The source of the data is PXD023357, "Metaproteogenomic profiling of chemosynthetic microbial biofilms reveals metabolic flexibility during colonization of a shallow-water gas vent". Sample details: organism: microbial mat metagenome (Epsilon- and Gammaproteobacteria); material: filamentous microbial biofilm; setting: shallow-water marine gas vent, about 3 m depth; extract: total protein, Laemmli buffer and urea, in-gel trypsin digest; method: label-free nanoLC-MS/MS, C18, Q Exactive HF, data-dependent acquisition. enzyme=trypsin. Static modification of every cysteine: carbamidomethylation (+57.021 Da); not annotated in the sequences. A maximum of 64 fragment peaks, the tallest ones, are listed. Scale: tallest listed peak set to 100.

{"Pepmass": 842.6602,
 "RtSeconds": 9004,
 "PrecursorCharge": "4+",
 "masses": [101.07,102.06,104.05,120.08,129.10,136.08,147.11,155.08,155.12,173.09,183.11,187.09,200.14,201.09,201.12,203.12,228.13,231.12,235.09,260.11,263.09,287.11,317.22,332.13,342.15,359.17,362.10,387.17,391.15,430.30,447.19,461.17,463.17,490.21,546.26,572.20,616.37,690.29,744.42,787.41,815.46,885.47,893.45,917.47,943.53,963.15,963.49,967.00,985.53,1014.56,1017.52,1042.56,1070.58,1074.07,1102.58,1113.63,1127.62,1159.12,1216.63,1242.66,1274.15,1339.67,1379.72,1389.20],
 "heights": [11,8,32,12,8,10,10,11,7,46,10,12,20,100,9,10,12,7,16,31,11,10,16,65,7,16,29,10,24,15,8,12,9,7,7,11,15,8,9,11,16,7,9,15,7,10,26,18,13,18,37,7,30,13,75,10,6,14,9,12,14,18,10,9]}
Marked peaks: 147.11 = y1 +K, 317.22 = y3 +GI, 430.30 = y4 +I, 616.37 = y6 +GE, 744.42 = y7 +Q, 815.46 = y8 +A, 943.53 = y9 +Q, 1014.56 = y10 +A, 1113.63 = y11 +V, 1242.66 = y12 +E, 1379.72 = y13 +H, 787.41 = y15(2+) +GH, 917.47 = y17(2+) +M[+15.9949]L, 967.00 = y18(2+) +V, 1017.52 = y19(2+) +T, 1074.07 = y20(2+) +L, 1102.58 = y21(2+) +G, 1159.12 = y22(2+) +I, 1216.63 = y23(2+) +D, 1274.15 = y24(2+) +D, 1339.67 = y25(2+) +M, 893.45 = y25(3+), 1389.20 = y26(2+) +V, 201.09 = b2 +AE, 332.13 = b3 +M, 463.17 = b4 +M, 690.29 = b6 +QV, 129.10 = y1-H2O, 885.47 = y17-CH4SO(2+), 985.53 = y19-CH4SO(2+), 1070.58 = y21-CH4SO(2+), 173.09 = a2, 183.11 = int. TV-H2O, 200.14 = int. QV-CO, 201.12 = int. TV, 203.12 = int. VM-CO, 228.13 = int. QV, 231.12 = int. VM, 235.09 = int. MM-CO, 260.11 = int. MQ, 263.09 = int. MM, 359.17 = int. MQV, 362.10 = int. MDD, 391.15 = int. MMQ, 461.17 = int. VMDD, 490.21 = int. MMQV, 101.07 = imm(Q), 102.06 = imm(E), 104.05 = imm(M)
Sequence: AEMMQVMDDIGLTVM[+15.9949]LGHHEVAQAQGEIGIK
Match confidence: firm, 99%
Mods: oxidation on M15 | Elemental formula: C142H235N39O47S4 | Theoretical neutral mass: 3366.6080 Da | Mass error: +1.1 ppm | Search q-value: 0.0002 | Precursor neutral mass: 3366.612 Da | Order taken from the database: A1-E2, M15-L16, G17-H18, G26-E27, G29-I30